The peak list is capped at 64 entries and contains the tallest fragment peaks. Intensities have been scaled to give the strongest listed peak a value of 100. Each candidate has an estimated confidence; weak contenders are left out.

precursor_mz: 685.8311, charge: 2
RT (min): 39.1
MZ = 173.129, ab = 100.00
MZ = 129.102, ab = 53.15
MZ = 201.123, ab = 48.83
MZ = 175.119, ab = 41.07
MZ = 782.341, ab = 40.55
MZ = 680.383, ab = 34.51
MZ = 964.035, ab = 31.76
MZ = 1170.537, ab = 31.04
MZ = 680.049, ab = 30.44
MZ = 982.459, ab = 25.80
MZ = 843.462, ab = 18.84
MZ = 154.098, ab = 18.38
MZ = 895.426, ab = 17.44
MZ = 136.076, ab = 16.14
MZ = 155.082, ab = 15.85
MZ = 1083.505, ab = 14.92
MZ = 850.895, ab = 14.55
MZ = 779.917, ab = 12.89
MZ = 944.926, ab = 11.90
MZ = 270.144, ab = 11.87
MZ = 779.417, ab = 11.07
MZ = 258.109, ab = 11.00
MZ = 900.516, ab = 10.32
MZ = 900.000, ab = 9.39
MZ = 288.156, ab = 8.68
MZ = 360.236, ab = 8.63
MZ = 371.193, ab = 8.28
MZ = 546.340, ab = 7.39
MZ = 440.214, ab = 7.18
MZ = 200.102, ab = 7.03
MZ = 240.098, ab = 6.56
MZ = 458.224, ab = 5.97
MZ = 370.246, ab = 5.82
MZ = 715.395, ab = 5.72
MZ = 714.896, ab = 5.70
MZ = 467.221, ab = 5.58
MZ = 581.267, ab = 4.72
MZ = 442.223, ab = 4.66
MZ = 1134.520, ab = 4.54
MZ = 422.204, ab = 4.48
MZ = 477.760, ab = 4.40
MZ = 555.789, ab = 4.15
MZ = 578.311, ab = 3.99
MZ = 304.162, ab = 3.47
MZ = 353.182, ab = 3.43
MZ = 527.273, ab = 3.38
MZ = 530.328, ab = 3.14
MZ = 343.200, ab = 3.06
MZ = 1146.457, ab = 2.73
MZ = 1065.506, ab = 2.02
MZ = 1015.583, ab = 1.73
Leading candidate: SLSTSINSNYER
ID confidence: 99%
Runners-up: -
Modifications: none
Formula: C56H91N17O23
Calculated mass: 1369.6474 Da
Stretches of unproven order: S1-L2, N7-S8
Fragment annotation: 175.12 y1 | 304.16 y2 | 467.22 y3 | 581.27 y4 | 782.34 y6 | 895.43 y7 | 982.46 y8 | 1083.51 y9 | 1170.54 y10 | 201.12 b2 | 288.16 b3 | 270.14 b3-H2O | 371.19 b4-H2O | 458.22 b5-H2O | 173.13 a2 | 136.08 immonium Y

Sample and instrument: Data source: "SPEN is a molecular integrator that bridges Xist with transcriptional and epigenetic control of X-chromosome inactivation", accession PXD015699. Sample species: Mus musculus. Sample details: material: nuclear extract; extract: GFP-trap immunoprecipitate. Peptides were generated by digestion with trypsin. Note that the data were acquired on Q Exactive HF-X with HCD fragmentation.